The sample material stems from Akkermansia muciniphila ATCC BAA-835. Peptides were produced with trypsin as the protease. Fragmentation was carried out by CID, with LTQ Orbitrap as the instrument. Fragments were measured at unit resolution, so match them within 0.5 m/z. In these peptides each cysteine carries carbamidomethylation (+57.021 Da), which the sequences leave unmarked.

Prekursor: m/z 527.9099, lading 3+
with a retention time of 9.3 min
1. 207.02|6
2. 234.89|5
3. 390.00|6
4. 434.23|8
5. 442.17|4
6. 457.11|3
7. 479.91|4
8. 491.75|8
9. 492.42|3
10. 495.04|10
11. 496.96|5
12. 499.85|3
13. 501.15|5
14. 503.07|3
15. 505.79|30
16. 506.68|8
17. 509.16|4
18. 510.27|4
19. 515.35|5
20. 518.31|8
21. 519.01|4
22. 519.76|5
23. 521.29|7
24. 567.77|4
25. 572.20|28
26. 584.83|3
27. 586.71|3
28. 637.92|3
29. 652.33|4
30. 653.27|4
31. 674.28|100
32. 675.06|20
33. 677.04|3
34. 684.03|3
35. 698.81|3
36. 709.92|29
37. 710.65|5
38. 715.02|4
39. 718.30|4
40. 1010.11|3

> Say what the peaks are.
* 572.20 = y6+
* 567.77 = y11++
* 674.28 = y13++
* 505.79 = b9++
* 718.30 = b14++
* 207.02 = a2+

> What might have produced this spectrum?
YAGRPSM(ox)ACPAEGAK
Confidence in the match: 99%

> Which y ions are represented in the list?
y6, y11 and y13.